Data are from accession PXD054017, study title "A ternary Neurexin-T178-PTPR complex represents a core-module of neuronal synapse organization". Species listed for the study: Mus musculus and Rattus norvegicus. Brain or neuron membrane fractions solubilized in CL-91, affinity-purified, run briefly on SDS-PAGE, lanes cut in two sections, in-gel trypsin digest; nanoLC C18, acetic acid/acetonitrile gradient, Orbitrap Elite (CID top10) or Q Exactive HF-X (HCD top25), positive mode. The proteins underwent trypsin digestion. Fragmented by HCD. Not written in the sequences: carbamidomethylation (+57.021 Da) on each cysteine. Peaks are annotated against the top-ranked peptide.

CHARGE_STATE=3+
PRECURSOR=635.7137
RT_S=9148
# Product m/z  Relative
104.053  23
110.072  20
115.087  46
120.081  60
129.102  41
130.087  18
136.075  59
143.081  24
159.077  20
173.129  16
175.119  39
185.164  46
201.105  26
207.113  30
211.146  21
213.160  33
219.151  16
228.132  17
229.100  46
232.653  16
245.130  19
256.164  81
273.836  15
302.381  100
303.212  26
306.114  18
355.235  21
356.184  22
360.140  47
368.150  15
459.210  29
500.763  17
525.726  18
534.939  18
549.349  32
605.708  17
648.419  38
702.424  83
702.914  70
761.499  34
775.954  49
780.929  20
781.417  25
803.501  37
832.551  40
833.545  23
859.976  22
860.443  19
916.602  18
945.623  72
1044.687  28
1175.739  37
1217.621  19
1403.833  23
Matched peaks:
303.212  y2
549.349  y4
648.419  y5
761.499  y6
832.551  y7
945.623  y8
1044.687  y9
1175.739  y10
1403.833  y12
702.424  y12(2+)
775.954  y13(2+)
143.081  b2
256.164  b3
355.235  b4
129.102  y1-H2O
130.087  y1-NH3
115.087  a2
185.164  internal-IV-CO
201.105  internal-PM-CO
213.160  internal-IV
229.100  internal-PM
245.130  internal-FP
360.140  internal-PMM
459.210  internal-PMMV
104.053  M immonium
120.081  F immonium
702.914  y12(2+) 13C
833.545  y7 13C
Best hit: AAIVFPMMVLALVFVRK
Conf.: 99%
Precursor mass error: +2.6 ppm
Observed mass: 1904.119 Da
Stretches of unproven order: P6-M7, F14-V15, R16-K17